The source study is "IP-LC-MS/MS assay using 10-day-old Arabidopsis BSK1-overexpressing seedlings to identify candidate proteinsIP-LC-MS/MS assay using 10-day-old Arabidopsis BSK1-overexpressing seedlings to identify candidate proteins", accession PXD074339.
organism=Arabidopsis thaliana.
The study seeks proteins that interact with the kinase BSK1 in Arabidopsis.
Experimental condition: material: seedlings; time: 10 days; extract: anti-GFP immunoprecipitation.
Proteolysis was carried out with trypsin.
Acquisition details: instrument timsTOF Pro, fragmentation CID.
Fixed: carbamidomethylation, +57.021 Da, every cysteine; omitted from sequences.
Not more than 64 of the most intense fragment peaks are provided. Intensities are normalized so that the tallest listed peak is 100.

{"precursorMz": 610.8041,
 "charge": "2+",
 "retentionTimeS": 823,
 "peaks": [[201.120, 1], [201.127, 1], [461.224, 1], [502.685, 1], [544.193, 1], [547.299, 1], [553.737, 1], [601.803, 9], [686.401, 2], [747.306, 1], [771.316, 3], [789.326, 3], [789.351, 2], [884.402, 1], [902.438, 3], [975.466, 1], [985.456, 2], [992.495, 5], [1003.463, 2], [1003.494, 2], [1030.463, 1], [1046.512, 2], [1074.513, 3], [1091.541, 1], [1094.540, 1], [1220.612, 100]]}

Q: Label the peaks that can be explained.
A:
547.299,y5
992.495,y8 +CER
1091.541,y9 +V
789.326,b6
1003.463,b8 +LT
686.401,y6-17
975.466,y8-17
1074.513,y9-17
771.316,b6-18
884.402,b7-18
985.456,b8-18
201.120,a2
601.803,precursor-18^2
1220.612,precursor

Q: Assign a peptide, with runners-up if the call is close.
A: EVCERDLTAK
Match confidence: almost certain

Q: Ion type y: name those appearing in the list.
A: y5, y8 and y9.

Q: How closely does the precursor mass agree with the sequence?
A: theoretical_mz=610.8006; error=+5.7 ppm.